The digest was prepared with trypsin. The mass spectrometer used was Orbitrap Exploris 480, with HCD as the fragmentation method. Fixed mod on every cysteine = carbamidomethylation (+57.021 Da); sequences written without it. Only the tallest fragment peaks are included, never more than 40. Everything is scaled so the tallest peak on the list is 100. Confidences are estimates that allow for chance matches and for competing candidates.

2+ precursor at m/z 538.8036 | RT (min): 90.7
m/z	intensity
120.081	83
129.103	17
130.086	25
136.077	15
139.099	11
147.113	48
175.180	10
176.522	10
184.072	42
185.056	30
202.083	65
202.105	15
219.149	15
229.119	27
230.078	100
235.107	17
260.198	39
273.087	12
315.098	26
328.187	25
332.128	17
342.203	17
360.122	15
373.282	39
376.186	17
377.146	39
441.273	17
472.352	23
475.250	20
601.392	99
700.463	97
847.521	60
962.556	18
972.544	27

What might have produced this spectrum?
NDFVEVLIK - 0.99

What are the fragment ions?
147.113 = y1, 260.198 = y2, 373.282 = y3, 472.352 = y4, 601.392 = y5, 700.463 = y6, 962.556 = y8, 230.078 = b2, 377.146 = b3, 129.103 = y1-H2O, 130.086 = y1-NH3, 360.122 = b3-NH3, 202.083 = a2, 229.119 = int VE, 328.187 = int VEV, 342.203 = int EVL, 376.186 = int FVE, 441.273 = int VEVL, 120.081 = immonium F

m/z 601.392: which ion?
The ion at m/z 601.392 is y5, corresponding to the last 5 residues (EVLIK), charge 1+.

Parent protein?
LsmAD domain-containing protein (RvY_12119, A0A1D1VIB6, Ramazzottius varieornatus), residues 170 to 178.

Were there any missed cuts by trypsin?
No missed cleavages.